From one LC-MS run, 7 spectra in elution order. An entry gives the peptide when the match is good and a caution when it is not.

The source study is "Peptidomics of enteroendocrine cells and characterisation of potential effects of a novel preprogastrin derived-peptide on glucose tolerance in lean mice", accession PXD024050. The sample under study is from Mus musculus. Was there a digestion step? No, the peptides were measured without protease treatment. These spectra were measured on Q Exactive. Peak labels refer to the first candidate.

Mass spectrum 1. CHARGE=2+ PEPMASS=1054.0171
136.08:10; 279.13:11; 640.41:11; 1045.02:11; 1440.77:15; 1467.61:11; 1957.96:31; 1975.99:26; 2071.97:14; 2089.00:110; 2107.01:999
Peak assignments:
1467.61: y13
640.41: b5
1440.77: b12
1957.96: b17
1045.02: p-H2O++
2107.01: p
Interpretation: RKLLEGEESRLESGMQNM
P(correct): 0.60
Also possible: none of these (confidence 0.40)

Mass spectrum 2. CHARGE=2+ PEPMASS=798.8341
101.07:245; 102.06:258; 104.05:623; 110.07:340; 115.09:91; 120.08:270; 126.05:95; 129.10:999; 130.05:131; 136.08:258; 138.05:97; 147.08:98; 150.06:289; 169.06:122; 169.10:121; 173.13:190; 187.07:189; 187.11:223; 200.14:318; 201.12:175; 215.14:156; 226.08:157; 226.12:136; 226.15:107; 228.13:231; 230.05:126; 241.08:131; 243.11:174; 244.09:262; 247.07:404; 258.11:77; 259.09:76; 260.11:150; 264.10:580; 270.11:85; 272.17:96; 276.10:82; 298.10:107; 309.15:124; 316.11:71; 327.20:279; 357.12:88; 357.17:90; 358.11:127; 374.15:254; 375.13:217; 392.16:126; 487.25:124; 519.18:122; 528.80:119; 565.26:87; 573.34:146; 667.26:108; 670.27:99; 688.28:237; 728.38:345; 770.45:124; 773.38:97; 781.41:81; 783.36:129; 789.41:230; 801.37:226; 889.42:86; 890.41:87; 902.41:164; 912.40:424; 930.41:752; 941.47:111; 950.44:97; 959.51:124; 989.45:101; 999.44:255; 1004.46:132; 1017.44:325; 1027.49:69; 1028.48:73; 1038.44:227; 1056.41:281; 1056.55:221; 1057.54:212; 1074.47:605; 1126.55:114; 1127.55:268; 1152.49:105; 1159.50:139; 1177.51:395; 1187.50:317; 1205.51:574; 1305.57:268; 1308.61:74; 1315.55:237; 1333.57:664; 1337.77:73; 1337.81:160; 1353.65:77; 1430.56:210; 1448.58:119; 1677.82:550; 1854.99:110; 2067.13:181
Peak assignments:
150.06: y1
264.10: y2
392.16: y3
667.26: y6
187.07: b2
316.11: b3
801.37: b7
930.41: b8
1017.44: b9
1074.47: b10
1205.51: b11
1333.57: b12
247.07: y2-NH3
374.15: y3-H2O
375.13: y3-NH3
169.06: b2-H2O
298.10: b3-H2O
670.27: b6-H2O
783.36: b7-H2O
912.40: b8-H2O
999.44: b9-H2O
1187.50: b11-H2O
1315.55: b12-H2O
102.06: a1
773.38: a7
989.45: a9
1177.51: a11
1305.57: a12
276.10: int SGM
104.05: imm. M
Interpretation: EGEESRLESGMQNM
P(correct): 0.99
Also possible: none
Mods: none
Protein match: Keratin, type II cytoskeletal 8 (Krt8, P11679)
Residues: 402-415
Taxon: Mus musculus

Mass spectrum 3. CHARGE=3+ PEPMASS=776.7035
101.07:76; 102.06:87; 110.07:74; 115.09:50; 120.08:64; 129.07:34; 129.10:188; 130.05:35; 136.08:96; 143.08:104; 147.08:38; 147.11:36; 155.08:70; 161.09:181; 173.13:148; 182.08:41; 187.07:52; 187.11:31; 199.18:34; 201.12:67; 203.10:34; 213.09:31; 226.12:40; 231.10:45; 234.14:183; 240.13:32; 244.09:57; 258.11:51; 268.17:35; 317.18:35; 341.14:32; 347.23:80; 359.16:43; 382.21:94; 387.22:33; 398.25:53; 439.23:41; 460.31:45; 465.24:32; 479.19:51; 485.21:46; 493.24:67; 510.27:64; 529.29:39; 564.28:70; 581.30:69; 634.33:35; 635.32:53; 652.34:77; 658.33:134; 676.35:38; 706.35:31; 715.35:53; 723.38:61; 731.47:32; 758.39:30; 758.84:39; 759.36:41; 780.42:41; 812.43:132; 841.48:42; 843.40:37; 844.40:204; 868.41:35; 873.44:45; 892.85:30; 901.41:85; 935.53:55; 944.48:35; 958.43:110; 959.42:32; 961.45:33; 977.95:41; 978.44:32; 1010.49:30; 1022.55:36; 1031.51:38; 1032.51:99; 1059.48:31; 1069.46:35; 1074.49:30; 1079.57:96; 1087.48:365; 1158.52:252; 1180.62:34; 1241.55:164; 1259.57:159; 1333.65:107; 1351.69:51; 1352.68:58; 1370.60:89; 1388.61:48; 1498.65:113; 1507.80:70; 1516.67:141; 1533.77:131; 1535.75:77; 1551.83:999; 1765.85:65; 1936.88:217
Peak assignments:
161.09: y2
812.43: y10
398.25: b3
529.29: b4
658.33: b5
715.35: b6
844.40: b7
901.41: b8
958.43: b9
1087.48: b10
1158.52: b11
1259.57: b12
1388.61: b13
1516.67: b14
758.84: b14++
977.95: b19++
143.08: y2-H2O
1069.46: b10-H2O
1241.55: b12-H2O
1370.60: b13-H2O
1498.65: b14-H2O
1936.88: b19-H2O
1059.48: a10
244.09: int GEG
258.11: int GEA
268.17: int PGL
341.14: int TEQ-H2O
359.16: int TEQ
382.21: int PGLN
510.27: int PGLNGA
101.07: imm. Q
102.06: imm. E
Interpretation: RLQMEGEGGEATEQPGLNGAAAAA
P(correct): 0.99
Also possible: none
Mods: none
Protein match: EF-hand domain-containing protein D2 (Efhd2, Q9D8Y0)
Residues: 13-36
Taxon: Mus musculus

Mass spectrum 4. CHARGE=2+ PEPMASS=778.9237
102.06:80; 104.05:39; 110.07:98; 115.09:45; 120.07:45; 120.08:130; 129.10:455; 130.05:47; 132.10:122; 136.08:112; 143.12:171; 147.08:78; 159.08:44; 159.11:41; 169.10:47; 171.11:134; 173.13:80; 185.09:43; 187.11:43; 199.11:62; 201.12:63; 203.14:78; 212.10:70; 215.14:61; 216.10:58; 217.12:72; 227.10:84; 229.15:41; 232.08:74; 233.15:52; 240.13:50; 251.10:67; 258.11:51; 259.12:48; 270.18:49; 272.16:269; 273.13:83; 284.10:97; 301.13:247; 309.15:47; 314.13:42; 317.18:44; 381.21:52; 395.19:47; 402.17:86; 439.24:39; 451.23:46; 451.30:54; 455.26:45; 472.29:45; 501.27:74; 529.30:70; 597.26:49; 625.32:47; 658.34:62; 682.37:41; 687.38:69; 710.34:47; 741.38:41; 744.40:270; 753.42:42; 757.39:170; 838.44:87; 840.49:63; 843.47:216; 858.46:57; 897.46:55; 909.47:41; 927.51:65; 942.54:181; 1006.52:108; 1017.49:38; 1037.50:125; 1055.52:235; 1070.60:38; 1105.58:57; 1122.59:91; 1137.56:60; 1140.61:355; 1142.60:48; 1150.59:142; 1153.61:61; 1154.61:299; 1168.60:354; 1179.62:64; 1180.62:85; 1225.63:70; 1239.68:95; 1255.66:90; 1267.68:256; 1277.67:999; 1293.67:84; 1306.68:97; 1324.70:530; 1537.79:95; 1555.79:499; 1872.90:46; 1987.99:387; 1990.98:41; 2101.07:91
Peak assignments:
120.07: y1
233.15: y2
1070.60: y10
159.08: b2
757.39: b7
1055.52: b10
1168.60: b11
1267.68: b12
1324.70: b13
102.06: y1-H2O
215.14: y2-H2O
272.16: y3-H2O
1037.50: b10-H2O
1150.59: b11-H2O
1306.68: b13-H2O
1140.61: a11
1239.68: a12
270.18: int LVG
Interpretation: ASSQLNRPNSLVGIT
P(correct): 0.98
Also possible: none
Mods: none
Protein match: Protein phosphatase 1 regulatory subunit 12A (Ppp1r12a, Q9DBR7)
Residues: 792-806
Taxon: Mus musculus
Likely co-fragmented peptide: NWTPESPTIKPSPT (2+), giving y2 217.12, b2 301.13, b3 402.17, y5 529.30, y8 840.49, y9 927.51, y11 1153.61

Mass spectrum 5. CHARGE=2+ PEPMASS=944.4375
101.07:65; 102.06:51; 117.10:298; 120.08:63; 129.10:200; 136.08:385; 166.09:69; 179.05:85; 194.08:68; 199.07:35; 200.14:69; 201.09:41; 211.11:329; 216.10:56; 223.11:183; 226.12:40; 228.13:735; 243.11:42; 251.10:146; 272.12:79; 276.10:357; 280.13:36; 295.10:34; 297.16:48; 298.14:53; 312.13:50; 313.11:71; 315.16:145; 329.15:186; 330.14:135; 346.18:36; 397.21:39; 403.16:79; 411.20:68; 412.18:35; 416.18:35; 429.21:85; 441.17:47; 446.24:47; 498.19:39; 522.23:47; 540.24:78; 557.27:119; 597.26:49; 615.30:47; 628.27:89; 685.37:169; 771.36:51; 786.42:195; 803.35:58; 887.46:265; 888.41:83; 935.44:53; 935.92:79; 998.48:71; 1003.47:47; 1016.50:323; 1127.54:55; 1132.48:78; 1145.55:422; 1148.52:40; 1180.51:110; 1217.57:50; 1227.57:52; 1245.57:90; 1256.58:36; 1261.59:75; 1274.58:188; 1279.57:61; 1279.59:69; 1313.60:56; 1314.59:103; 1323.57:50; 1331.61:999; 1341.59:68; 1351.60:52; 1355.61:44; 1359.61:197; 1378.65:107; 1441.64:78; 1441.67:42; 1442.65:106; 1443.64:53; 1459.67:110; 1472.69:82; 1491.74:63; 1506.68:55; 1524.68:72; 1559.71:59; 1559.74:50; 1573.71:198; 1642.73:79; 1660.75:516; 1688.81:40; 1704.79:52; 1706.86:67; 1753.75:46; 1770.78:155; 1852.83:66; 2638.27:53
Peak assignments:
166.09: y1
329.15: y2
416.18: y3
685.37: y5
786.42: y6
887.46: y7
1016.50: y8
1145.55: y9
1274.58: y10
1331.61: y11
1459.67: y12
1573.71: y13
1660.75: y14
228.13: b2
315.16: b3
429.21: b4
557.27: b5
1359.61: b12
1472.69: b13
1559.74: b14
998.48: y8-H2O
1127.54: y9-H2O
1256.58: y10-H2O
1313.60: y11-H2O
1314.59: y11-NH3
1441.67: y12-H2O
1442.65: y12-NH3
1642.73: y14-H2O
1770.78: y15-H2O
211.11: b2-NH3
297.16: b3-H2O
298.14: b3-NH3
411.20: b4-H2O
412.18: b4-NH3
540.24: b5-NH3
597.26: b6-NH3
1341.59: b12-H2O
771.36: b14-H2O++
1704.79: b15-H2O
200.14: a2
935.92: p-NH3++
216.10: int QS
223.11: int SY-CO
243.11: int NQ
251.10: int SY
312.13: int QSN-H2O
330.14: int QSN
102.06: imm. E
120.08: imm. F
136.08: imm. Y
Interpretation: VQSNQGEEETTRISYF
P(correct): 0.99
Also possible: none
Mods: none
Protein match: Thioredoxin-like protein 1 (Txnl1, Q8CDN6)
Residues: 248-263
Taxon: Mus musculus

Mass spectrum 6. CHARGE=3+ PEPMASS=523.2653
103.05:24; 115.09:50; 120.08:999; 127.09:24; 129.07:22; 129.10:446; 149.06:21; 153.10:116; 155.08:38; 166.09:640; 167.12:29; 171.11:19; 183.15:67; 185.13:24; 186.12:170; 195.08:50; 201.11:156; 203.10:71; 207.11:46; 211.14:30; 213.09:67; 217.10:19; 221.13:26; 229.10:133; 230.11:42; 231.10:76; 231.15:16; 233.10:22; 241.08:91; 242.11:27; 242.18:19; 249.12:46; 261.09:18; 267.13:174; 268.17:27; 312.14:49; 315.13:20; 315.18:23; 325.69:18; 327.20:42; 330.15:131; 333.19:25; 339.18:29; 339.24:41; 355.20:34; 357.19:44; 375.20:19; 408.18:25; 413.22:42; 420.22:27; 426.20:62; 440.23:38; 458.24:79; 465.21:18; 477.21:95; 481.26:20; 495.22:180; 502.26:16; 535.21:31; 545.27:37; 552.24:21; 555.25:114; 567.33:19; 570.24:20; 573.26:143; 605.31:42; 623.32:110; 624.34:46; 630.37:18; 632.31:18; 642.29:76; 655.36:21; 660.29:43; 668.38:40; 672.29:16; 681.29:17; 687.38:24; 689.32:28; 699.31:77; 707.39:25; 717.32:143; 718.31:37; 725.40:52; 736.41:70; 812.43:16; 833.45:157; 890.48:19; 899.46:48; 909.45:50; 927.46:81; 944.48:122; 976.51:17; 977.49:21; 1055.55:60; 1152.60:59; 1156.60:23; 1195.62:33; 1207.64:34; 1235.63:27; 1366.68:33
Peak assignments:
166.09: y1
267.13: y2
495.22: y4
623.32: y5
736.41: y6
833.45: y7
890.48: y8
655.36: y12++
249.12: y2-H2O
605.31: y5-H2O
241.08: b2-H2O
426.20: b4-H2O
573.26: b5-H2O
660.29: b6-H2O
717.32: b7-H2O
718.31: b7-NH3
408.18: b8-NH3++
927.46: b9-H2O
1055.55: b10-H2O
1152.60: b11-H2O
231.10: a2
127.09: int GP-CO
155.08: int GP
183.15: int PL-CO
186.12: int GK
201.11: int PM-CO
211.14: int PL
229.10: int PM
233.10: int MT
242.11: int SGP
242.18: int LK
268.17: int GPL
312.14: int PMT-H2O
330.15: int PMT
333.19: int GKF
339.24: int PLK
355.20: int SGPL
357.19: int KPM
420.22: int GKFS
458.24: int KPMT
567.33: int PLKPM
668.38: int PLKPMT
120.08: imm. F
Interpretation: EEGKFSGPLKPMTF
P(correct): 0.99
Also possible: none
Mods: none
Protein match: Cadherin-17 (Cdh17, Q9R100)
Residues: 22-35
Taxon: Mus musculus

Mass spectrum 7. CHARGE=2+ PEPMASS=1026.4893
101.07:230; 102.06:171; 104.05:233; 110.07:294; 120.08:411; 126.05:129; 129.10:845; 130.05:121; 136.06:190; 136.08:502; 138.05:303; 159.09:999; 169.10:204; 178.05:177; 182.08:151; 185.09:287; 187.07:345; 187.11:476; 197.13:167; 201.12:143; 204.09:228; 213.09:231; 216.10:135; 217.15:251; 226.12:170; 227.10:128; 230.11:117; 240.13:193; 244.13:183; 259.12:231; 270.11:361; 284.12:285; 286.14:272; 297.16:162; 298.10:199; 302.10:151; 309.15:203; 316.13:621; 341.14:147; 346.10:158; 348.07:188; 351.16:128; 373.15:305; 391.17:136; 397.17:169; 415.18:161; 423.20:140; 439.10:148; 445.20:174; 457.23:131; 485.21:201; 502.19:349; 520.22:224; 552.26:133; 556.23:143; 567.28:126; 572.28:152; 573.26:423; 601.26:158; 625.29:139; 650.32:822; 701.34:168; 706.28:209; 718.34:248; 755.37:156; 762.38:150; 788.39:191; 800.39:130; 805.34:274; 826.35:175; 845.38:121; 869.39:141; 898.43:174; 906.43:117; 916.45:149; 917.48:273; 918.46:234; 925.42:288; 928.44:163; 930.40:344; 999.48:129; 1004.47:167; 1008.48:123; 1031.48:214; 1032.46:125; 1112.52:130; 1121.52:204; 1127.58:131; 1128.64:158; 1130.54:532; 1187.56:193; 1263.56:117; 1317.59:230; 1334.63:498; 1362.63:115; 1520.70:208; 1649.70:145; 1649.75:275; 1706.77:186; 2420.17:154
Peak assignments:
217.15: y2
718.34: y6
445.20: b4
573.26: b5
788.39: b7
916.45: b8
1031.48: b9
1130.54: b10
1187.56: b11
1334.63: b12
1520.70: b13
1649.75: b14
1706.77: b15
185.09: b2-H2O
556.23: b5-NH3
898.43: b8-H2O
1112.52: b10-H2O
1317.59: b12-NH3
845.38: b15-NH3++
286.14: int GEV
373.15: int WEG
415.18: int EGEV
502.19: int WEGE
520.22: int GFWE
102.06: imm. E
120.08: imm. F
159.09: imm. W
Interpretation: TTQNQKSQDVGFWEGEVV
P(correct): 0.99
Also possible: none
Mods: none
Protein match: LIM domain and actin-binding protein 1 (Lima1, Q9ERG0)
Residues: 714-731
Taxon: Mus musculus